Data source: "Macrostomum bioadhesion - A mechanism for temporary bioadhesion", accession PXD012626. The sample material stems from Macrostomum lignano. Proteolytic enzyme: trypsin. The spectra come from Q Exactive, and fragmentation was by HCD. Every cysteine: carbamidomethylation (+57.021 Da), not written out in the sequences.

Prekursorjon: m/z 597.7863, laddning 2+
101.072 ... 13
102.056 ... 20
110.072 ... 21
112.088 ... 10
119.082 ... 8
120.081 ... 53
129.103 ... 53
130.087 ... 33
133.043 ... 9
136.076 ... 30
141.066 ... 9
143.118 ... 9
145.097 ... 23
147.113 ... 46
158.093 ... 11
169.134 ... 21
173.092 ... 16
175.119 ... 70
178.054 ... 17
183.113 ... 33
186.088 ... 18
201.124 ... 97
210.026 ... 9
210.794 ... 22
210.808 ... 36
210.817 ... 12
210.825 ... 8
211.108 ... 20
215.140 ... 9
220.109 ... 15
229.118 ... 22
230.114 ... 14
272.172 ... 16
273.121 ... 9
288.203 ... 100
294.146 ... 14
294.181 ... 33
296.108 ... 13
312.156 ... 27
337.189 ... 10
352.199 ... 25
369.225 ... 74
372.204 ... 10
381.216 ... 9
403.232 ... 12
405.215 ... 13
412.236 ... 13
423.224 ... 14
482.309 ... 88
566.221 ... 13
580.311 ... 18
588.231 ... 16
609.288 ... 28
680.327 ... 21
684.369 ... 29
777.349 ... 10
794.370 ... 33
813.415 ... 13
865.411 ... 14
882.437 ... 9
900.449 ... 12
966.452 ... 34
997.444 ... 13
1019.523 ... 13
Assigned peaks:
a1: 102.056
Imm-F: 120.081
y1-18: 129.103
y1-17: 130.087
y1: 147.113
a2: 201.124
b2-18: 211.108
b2: 229.118
y2: 294.181
b3-18: 312.156
y3-18: 405.215
y3: 423.224
y5: 609.288
y6: 680.327
y7-17: 777.349
y7: 794.370
y8: 865.411
y9: 966.452
Rank 1: EVTANAGEEFK, 99%
Mods: none; Bonds covered: 8 of 10